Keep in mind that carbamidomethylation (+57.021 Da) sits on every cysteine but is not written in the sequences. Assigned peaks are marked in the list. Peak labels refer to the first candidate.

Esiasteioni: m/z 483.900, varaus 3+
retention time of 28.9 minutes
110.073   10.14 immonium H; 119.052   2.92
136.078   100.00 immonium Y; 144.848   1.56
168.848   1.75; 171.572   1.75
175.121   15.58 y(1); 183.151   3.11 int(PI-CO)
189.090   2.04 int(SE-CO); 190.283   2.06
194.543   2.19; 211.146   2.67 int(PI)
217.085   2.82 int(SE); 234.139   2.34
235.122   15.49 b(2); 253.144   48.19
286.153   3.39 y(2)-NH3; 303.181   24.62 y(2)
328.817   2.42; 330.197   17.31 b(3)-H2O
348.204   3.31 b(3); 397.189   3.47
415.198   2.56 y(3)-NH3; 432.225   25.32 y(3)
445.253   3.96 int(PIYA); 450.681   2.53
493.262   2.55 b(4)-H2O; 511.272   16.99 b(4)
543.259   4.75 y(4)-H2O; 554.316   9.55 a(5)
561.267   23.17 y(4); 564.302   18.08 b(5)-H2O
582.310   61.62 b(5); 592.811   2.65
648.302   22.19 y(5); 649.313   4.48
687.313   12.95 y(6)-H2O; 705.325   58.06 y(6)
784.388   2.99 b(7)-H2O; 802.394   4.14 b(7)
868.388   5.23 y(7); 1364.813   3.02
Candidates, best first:
- HPIYAYGSEEQR	99%
Modifications: none
Elemental formula: C64H92N18O21
Theoretical neutral mass: 1448.6684 Da
Matched intensity: 85%
Source protein: Glutaryl-CoA dehydrogenase, mitochondrial (GCDH, Q92947)
Protein's organism: Homo sapiens

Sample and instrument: The sample comes from Homo sapiens. Method used for fragmentation: HCD.